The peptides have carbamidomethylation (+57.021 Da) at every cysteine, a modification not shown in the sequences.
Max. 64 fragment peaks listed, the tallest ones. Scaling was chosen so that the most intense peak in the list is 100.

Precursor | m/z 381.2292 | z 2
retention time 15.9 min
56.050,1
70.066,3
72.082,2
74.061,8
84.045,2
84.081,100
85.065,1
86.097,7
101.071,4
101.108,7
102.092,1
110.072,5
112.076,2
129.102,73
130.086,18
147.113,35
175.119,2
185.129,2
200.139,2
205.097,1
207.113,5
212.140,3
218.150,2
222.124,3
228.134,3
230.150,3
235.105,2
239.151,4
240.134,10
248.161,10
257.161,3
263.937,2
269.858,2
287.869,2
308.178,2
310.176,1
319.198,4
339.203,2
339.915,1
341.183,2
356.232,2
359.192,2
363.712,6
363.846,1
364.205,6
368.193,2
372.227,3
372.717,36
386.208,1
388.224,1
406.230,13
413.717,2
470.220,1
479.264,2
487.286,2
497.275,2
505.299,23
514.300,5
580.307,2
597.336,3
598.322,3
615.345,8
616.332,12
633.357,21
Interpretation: KQVSATK
P(correct): 0.99
Alternative assignments: none found
PTMs: none; Formula: C32H60N10O11; Calculated monoisotopic mass: 760.4443 Da; Intensity explained: 85%; Bonds covered: 6 of 6; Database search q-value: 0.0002; From protein: Ubiquitin-conjugating enzyme E2 R2 (UBE2R2, Q712K3); Residues: 167-173; Organism: Homo sapiens; Precursor neutral mass: 760.444 Da
Fragment assignments: 72.082 -> Imm-V, 74.061 -> Imm-T, 84.045 -> Imm-Q-17, 84.081 -> Imm-K-17, 101.071 -> Imm-Q, 101.108 -> a1, 129.102 -> y1-18, 130.086 -> y1-17, 147.113 -> y1, 200.139 -> internal-QV-28, 228.134 -> internal-QV, 230.150 -> y2-18, 239.151 -> b2-18, 240.134 -> b2-17, 248.161 -> y2, 257.161 -> b2, 308.178 -> b6^2+, 319.198 -> y3, 339.203 -> b3-17, 356.232 -> b3, 359.192 -> internal-VSAT, 372.227 -> parent-18^2+, 372.717 -> parent-17^2+, 388.224 -> y4-18, 406.230 -> y4, 487.286 -> y5-18, 497.275 -> b5-17, 505.299 -> y5, 514.300 -> b5, 597.336 -> b6-18, 598.322 -> b6-17, 615.345 -> b6, 616.332 -> y6-17, 633.357 -> y6

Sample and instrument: Source species: Homo sapiens. Recorded for this sample: material: anti-Flag immunoprecipitate from whole-cell lysate; extract: Flag affinity pull-down, SDS-PAGE gel bands. The peptides result from digestion with trypsin. Acquisition details: instrument Q Exactive HF, fragmentation HCD.